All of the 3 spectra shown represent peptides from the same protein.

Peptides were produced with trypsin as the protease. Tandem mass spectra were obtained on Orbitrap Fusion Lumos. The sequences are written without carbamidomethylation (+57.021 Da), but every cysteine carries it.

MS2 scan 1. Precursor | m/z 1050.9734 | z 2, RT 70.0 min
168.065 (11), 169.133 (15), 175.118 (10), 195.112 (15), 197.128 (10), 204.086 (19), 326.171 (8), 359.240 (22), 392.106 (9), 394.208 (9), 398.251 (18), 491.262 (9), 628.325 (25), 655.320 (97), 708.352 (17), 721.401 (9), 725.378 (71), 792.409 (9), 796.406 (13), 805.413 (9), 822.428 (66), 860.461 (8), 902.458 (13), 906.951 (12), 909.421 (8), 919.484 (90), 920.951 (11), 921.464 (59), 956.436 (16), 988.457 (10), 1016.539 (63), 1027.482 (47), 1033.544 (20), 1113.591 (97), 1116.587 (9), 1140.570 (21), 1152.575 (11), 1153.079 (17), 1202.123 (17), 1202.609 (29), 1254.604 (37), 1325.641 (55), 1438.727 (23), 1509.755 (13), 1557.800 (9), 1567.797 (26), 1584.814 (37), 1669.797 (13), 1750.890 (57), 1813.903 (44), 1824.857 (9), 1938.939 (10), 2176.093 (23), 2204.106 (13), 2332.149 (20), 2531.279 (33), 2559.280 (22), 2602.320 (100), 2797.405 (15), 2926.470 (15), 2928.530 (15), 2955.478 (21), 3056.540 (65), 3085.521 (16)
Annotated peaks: {"175.118": "y1", "359.240": "y3", "796.406": "y7", "956.436": "y8", "1027.482": "y9", "1140.570": "y10", "1254.604": "y11", "1325.641": "y12", "1438.727": "y13", "1509.755": "y14", "1669.797": "y15"}
Candidate peptides: {"EAACCALANIACHNADLAR": 0.99}

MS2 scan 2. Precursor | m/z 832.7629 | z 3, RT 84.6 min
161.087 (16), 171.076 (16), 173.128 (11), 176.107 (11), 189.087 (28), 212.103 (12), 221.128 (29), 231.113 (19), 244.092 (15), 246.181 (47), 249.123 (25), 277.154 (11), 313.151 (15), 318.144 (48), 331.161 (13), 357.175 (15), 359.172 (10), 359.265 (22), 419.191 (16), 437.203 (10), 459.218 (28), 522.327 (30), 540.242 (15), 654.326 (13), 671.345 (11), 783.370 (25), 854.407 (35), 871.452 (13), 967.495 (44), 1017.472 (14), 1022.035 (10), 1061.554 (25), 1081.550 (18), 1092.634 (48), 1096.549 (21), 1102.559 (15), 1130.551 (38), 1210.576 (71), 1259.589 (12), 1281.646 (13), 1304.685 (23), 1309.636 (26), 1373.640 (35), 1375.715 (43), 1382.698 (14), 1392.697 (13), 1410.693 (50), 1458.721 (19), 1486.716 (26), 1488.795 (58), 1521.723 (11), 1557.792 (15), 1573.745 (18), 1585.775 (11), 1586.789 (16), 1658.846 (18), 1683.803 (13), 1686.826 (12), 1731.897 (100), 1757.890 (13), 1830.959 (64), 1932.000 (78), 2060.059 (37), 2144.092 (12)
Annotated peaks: {"171.076": "b2-H2O", "189.087": "b2", "221.128": "TF-CO internal", "231.113": "TF-H2O internal", "244.092": "NE internal", "246.181": "y2", "249.123": "TF internal", "277.154": "YL internal", "313.151": "TQT-H2O internal", "318.144": "b3-H2O", "331.161": "TQT internal", "357.175": "NEL internal", "359.265": "y3", "419.191": "b4-H2O", "437.203": "b4", "522.327": "y4", "1022.035": "y18-NH3++", "1061.554": "y9", "1304.685": "y11", "1375.715": "y12", "1488.795": "y13", "1731.897": "y15", "1830.959": "y16", "1932.000": "y17", "2060.059": "y18", "2144.092": "y19-NH3"}
Candidate peptides: {"STFTQTVNELASRPQNAEYLVK": 0.99}

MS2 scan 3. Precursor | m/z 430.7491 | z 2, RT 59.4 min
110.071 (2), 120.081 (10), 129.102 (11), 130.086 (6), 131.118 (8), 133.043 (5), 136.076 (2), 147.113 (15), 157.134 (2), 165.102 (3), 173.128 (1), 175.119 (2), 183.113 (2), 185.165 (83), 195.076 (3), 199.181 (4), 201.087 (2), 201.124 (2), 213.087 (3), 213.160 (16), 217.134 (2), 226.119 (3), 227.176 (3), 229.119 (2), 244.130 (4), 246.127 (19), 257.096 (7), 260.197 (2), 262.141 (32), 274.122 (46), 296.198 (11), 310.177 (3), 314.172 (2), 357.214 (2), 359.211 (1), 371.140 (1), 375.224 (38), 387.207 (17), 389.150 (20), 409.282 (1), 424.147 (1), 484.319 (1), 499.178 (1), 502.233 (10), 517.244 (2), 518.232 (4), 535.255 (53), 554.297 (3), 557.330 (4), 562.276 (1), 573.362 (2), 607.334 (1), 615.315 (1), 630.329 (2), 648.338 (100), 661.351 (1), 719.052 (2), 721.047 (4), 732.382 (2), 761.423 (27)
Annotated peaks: {"129.102": "y1-H2O", "130.086": "y1-NH3", "133.043": "imm C(cam)", "147.113": "y1", "185.165": "a2", "199.181": "IL-CO internal", "201.124": "LD-CO internal", "213.160": "b2", "227.176": "IL internal", "229.119": "LD internal", "244.130": "y2-H2O", "246.127": "LC-CO internal", "262.141": "y2", "274.122": "LC internal", "357.214": "y3-H2O", "375.224": "y3", "387.207": "ILC internal", "389.150": "CLD internal", "502.233": "LCLD internal", "517.244": "y4-H2O", "518.232": "y4-NH3", "535.255": "y4", "630.329": "y5-H2O", "648.338": "y5", "761.423": "y6"}
Candidate peptides: {"VILCLDK": 0.99}

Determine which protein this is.
Sperm-associated antigen 6 (g.19714, A0A1B6F7E2, Cuerna arida).

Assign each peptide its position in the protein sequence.
STFTQTVNELASRPQNAEYLVK (18-39), VILCLDK (88-94), EAACCALANIACHNADLAR (143-161).

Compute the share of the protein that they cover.
9% coverage, from 48 of 530 residues.